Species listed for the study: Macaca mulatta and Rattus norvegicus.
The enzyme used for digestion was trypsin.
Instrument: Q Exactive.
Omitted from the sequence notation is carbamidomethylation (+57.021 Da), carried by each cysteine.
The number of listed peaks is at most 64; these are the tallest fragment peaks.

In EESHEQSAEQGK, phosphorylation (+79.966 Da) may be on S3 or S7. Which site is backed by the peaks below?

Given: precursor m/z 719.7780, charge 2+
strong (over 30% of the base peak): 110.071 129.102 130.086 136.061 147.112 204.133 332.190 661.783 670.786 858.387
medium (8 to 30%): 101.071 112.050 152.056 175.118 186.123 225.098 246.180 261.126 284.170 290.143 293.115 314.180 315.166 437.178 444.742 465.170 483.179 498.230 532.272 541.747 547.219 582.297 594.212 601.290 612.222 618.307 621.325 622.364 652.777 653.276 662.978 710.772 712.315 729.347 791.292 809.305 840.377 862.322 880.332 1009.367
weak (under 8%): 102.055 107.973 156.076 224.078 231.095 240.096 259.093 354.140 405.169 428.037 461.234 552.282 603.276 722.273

It is on S7, making the peptide EESHEQS(+79.97)AEQGK. The ion evidence from b4 at 483.179, y9++ at 547.219 and b5 at 612.222 matches a modified S7 and not a modification on S3.

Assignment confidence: 0.99
Annotated peaks: 147.11 is y1, 204.13 is y2, 332.19 is y3, 461.23 is y4, 532.27 is y5, 547.22 is y9++, 259.09 is b2, 483.18 is b4, 612.22 is b5, 129.10 is y1-H2O, 130.09 is y1-NH3, 186.12 is y2-H2O, 314.18 is y3-H2O, 315.17 is y3-NH3, 601.29 is y6-H3PO4, 729.35 is y7-H3PO4, 405.17 is y7-H2O++, 858.39 is y8-H3PO4, 498.23 is y9-H3PO4++, 541.75 is y10-H3PO4++, 465.17 is b4-H2O, 594.21 is b5-H2O, 722.27 is b6-H2O, 809.31 is b7-H3PO4, 880.33 is b8-H3PO4, 1009.37 is b9-H3PO4, 102.06 is a1, 231.10 is a2, 670.79 is prec-H3PO4++, 710.77 is prec-H2O++, 225.10 is SH internal, 354.14 is ESH internal, 101.07 is imm Q, 110.07 is imm H